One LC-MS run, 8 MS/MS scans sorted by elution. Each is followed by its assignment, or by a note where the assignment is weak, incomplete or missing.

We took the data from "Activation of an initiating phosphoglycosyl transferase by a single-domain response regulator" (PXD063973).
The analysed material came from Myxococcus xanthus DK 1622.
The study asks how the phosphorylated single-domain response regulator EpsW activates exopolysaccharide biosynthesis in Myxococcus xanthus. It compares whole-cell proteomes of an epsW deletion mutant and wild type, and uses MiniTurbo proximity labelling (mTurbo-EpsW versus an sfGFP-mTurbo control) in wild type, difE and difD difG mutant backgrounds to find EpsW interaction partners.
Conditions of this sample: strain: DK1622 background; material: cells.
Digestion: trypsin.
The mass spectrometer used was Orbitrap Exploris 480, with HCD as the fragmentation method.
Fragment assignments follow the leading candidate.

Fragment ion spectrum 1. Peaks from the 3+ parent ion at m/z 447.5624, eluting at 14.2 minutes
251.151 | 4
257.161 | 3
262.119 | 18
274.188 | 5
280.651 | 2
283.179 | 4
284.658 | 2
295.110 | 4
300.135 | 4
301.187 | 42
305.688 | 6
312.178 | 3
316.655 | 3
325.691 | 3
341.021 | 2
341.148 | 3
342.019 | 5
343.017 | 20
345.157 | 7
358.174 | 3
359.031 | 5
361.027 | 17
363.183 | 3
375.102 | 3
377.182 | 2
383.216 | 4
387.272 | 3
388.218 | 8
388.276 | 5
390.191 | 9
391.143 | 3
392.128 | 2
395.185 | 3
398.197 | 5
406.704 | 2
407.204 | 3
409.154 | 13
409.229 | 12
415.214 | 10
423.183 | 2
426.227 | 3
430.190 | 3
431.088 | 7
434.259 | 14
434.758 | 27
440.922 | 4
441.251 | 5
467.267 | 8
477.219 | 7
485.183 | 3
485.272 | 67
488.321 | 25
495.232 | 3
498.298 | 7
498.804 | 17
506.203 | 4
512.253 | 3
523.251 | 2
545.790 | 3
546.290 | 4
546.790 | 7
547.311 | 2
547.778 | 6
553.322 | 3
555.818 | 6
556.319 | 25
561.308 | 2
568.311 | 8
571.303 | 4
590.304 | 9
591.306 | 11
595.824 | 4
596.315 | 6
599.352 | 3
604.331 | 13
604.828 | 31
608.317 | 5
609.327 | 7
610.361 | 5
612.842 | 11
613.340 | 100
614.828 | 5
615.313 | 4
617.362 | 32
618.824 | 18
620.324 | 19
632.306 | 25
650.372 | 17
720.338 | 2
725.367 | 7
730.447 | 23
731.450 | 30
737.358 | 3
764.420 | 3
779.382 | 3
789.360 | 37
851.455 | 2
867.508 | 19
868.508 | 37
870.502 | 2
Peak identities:
- 312.178: y2
- 383.216: y3
- 553.322: y5
- 650.372: y6
- 325.691: y6++
- 764.420: y7
- 851.455: y8
- 426.227: y8++
- 512.253: y10++
- 547.778: y11++
Best match: VFAGN[Deamidated]SNPGLAHR [fair, 75%]; alternatively none of these [speculative, 25%]

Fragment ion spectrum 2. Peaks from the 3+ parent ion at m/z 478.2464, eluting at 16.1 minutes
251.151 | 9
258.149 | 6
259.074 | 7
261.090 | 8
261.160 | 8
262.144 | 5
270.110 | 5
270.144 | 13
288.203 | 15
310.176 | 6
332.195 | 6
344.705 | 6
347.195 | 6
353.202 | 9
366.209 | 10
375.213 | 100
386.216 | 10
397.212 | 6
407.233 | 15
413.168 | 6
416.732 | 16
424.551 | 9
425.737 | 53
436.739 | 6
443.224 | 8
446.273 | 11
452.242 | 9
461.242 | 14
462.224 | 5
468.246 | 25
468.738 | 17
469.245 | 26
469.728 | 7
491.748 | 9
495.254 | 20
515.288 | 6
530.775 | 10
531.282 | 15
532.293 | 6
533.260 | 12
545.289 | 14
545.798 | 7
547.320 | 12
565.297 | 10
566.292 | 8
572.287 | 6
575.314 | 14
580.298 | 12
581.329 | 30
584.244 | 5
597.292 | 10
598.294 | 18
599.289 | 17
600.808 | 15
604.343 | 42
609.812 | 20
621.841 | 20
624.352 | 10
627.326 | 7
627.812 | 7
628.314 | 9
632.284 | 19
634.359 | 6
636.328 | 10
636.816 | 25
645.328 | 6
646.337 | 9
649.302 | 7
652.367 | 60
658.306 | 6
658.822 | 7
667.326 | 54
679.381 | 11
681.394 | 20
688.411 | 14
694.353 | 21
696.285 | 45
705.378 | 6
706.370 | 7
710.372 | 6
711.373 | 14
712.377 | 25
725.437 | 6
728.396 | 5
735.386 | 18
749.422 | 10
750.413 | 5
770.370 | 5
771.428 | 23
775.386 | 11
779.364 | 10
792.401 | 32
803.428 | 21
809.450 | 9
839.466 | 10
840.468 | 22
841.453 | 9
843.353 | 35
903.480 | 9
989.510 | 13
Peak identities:
- 262.144: y2
- 575.314: y5
- 688.411: y6
- 344.705: y6++
- 803.428: y7
- 989.510: y8
- 495.254: y8++
- 530.775: y9++
- 645.328: y11++
- 443.224: b5
- 572.287: y10-H2O++
- 636.328: y11-H2O++
- 636.816: y11-NH3++
Best match: AAQTAWDLGQKDK as its M+1 isotope [good, 90%]
Calculated monoisotopic mass: 1430.7154 Da | Cleavages seen: 7 of 12 | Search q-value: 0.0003 | Species: Myxococcus xanthus

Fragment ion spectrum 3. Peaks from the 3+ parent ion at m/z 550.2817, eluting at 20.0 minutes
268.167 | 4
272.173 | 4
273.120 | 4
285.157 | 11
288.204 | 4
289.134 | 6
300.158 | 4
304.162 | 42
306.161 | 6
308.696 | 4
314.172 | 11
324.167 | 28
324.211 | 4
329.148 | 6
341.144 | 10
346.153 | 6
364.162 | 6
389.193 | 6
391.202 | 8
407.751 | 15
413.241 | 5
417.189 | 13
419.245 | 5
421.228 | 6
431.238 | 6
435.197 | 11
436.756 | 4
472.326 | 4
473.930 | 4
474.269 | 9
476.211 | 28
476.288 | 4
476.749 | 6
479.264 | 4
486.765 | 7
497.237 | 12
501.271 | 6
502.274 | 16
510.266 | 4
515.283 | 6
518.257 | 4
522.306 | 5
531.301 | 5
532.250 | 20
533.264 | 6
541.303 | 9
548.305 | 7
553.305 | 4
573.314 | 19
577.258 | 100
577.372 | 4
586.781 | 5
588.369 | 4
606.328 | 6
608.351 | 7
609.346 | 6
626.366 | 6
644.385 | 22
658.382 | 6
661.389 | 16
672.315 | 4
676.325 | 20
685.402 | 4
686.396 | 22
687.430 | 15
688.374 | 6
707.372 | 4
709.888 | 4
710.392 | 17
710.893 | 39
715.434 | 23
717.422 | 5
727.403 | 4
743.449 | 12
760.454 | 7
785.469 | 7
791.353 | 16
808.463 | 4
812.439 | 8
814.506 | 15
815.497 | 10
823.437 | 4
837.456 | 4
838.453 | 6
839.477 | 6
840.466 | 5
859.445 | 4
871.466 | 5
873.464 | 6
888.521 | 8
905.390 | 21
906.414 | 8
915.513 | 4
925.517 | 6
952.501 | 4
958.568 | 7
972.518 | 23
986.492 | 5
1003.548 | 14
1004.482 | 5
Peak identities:
- 304.162: y2
- 476.211: y4
- 577.258: y5
- 289.134: y5++
- 676.325: y6
- 791.353: y7
- 905.390: y8
- 1004.482: y9
- 586.781: y11++
- 476.288: b4
- 644.385: b6
- 743.449: b7
- 972.518: b9
- 486.765: b9++
- 626.366: b6-H2O
- 839.477: b8-H2O
- 840.466: b8-NH3
- 606.328: b12-H2O++
- 268.167: int PAV
- 285.157: int AVN
- 329.148: int VND
- 497.237: int PAVND
Best match: IKSFPAVNDVTGDER as its M+1 isotope [firm, 99%]
Calculated monoisotopic mass: 1646.8264 Da | Cleavages seen: 8 of 14 | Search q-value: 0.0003 | Species: Myxococcus xanthus

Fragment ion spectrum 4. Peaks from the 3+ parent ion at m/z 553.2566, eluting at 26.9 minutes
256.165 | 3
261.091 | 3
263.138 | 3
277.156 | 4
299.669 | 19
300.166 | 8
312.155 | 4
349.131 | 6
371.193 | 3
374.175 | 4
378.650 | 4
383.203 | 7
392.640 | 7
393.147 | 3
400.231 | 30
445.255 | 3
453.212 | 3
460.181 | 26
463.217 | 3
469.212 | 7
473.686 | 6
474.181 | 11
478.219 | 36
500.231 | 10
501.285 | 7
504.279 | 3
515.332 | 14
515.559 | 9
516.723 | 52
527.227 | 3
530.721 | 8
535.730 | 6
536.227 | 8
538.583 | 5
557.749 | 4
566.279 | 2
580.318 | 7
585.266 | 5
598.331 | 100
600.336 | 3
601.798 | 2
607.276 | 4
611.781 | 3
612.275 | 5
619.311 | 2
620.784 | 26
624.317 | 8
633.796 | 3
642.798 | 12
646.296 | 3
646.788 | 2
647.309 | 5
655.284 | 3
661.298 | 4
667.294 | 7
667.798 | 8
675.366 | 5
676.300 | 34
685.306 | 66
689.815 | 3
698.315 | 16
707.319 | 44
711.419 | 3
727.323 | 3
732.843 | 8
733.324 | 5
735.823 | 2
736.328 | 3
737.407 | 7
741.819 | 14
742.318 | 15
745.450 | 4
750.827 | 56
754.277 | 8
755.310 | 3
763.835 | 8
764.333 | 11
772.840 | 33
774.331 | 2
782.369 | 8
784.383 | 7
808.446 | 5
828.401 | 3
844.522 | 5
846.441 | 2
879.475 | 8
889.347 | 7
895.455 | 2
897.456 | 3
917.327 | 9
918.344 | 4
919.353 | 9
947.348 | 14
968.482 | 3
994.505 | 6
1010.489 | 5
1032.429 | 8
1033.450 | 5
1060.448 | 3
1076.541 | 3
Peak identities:
- 400.231: y3
- 598.331: y5
- 299.669: y5++
- 711.419: y6
- 557.749: y9++
- 607.276: y10++
- 642.798: y11++
- 707.319: y12++
- 772.840: y13++
- 515.559: y13+++
- 374.175: b3
- 947.348: b8
- 383.203: y3-NH3
- 580.318: y5-H2O
- 633.796: y11-H2O++
- 698.315: y12-H2O++
- 763.835: y13-H2O++
- 764.333: y13-NH3++
- 919.353: a8
Best match: LMEAVDSYIPTPQR plus a calcium ion in place of two protons (+37.947 Da), site not determined [good, 90%]

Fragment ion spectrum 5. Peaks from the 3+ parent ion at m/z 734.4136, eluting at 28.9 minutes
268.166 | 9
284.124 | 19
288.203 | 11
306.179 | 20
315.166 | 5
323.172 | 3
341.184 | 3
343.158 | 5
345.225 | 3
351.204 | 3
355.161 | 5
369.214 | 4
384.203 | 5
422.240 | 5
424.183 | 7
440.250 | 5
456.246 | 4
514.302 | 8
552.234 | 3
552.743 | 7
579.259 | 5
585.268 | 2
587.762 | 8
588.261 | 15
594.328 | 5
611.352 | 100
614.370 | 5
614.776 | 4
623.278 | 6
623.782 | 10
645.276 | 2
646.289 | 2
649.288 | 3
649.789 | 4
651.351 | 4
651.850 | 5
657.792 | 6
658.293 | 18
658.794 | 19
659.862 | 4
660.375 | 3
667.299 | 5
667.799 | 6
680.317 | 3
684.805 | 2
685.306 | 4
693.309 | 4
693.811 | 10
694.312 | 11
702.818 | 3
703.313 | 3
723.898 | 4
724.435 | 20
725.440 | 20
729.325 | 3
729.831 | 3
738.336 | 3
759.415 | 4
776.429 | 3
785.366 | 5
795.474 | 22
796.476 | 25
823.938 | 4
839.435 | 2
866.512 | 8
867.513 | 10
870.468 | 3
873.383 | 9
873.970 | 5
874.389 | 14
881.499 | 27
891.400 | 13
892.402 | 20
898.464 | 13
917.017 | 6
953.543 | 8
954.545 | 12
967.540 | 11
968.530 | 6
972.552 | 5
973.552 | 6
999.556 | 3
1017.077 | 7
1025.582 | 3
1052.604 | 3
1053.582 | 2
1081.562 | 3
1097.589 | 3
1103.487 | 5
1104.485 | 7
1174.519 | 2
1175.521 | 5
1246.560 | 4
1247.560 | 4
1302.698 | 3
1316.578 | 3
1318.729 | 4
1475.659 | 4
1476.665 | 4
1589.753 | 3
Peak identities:
- 345.225: y3
- 839.435: y7
- 1081.562: y9
- 776.429: y14++
- 881.499: y16++
- 917.017: y17++
- 967.540: y18++
- 1017.077: y19++
- 268.166: b3
- 369.214: b4
- 440.250: b5
- 351.204: b4-H2O
- 422.240: b5-H2O
Best match: PAVTAPIIGATKLEHLEDAVR [good, 90%]
Calculated monoisotopic mass: 2200.2216 Da | Cleavages seen: 8 of 20 | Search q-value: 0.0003 | Species: Myxococcus xanthus

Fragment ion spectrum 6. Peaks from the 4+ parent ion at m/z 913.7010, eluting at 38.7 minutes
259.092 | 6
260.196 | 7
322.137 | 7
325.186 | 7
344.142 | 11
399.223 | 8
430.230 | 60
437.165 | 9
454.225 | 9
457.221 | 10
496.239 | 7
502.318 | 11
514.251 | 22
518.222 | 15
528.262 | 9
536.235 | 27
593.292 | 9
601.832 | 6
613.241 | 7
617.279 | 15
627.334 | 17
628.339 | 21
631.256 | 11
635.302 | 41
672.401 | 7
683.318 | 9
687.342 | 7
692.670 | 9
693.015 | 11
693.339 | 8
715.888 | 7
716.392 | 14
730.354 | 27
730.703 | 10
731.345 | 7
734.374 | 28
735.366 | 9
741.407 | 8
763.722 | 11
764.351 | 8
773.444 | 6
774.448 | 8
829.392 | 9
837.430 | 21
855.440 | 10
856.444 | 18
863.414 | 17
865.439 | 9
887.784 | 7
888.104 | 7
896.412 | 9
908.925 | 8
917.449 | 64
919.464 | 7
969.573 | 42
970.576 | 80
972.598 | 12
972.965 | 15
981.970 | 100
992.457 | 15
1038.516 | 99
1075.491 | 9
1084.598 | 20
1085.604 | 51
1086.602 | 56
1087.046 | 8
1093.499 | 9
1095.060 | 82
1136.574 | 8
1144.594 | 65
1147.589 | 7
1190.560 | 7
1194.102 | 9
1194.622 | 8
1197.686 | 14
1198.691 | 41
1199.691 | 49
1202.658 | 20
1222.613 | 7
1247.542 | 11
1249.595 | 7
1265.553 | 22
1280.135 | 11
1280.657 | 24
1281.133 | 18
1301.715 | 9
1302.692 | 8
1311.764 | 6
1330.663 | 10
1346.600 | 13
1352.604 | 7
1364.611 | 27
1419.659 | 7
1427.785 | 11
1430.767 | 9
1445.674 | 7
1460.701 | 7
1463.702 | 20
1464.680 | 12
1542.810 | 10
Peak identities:
- 260.196: y2
- 502.318: y4
- 325.186: y8+++
- 1202.658: y10
- 601.832: y10++
- 1301.715: y11
- 1430.767: y12
- 715.888: y12++
- 837.430: y14++
- 917.449: y15++
- 981.970: y16++
- 1038.516: y17++
- 692.670: y17+++
- 1095.060: y18++
- 1144.594: y19++
- 1194.102: y20++
- 1222.613: y21++
- 1280.135: y22++
- 1330.663: y23++
- 536.235: b5
- 635.302: b6
- 734.374: b7
- 863.414: b8
- 992.457: b9
- 1093.499: b10
- 1265.553: b12
- 1364.611: b13
- 1463.702: b14
- 1084.598: y9-NH3
- 1542.810: y13-NH3
- 908.925: y15-NH3++
- 972.965: y16-H2O++
- 518.222: b5-H2O
- 1075.491: b10-H2O
- 1247.542: b12-H2O
- 1346.600: b13-H2O
- 1445.674: b14-H2O
- 259.092: int EE
- 322.137: int SAY
- 344.142: int VDE
- 437.165: int SAYD
Best match: VSAYDVVEETN[Deamidated]GVVLLEC[Carbamidomethyl]NEEVTQEKVDELLK [firm, 98%]
Calculated monoisotopic mass: 3650.7761 Da | Cleavages seen: 20 of 31 | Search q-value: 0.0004 | Species: Myxococcus xanthus

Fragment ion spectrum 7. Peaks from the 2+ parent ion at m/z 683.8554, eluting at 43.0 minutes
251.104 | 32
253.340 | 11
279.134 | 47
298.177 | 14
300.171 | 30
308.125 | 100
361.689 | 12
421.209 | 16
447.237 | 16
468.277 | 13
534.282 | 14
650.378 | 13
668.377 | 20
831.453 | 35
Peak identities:
- 279.134: y2
- 251.104: b2
- 308.125: b3
- 421.209: b4
- 298.177: int PTV
- 300.171: int LW
- 668.377: int PTVLWA
Best match: SYGLPTVLWAYP [good, 85%]; alternatively none of these [speculative, 15%]
Calculated monoisotopic mass: 1365.6969 Da | Cleavages seen: 4 of 11 | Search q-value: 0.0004 | Species: Myxococcus xanthus

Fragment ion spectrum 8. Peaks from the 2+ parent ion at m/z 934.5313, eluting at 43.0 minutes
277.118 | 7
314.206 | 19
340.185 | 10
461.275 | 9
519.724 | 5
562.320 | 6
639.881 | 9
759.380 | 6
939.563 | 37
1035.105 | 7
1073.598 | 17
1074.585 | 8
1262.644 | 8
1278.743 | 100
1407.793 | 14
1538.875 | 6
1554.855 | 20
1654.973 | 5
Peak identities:
- 939.563: y8
- 1278.743: y11
- 639.881: y11++
- 1407.793: y12
- 1554.855: y13
- 314.206: b3
- 461.275: b4
- 277.118: int FE
- 340.185: int PEL
Best match: TLVFEPELPVVENILR [good, 90%]
Calculated monoisotopic mass: 1867.0455 Da | Cleavages seen: 4 of 15 | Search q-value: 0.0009 | Species: Myxococcus xanthus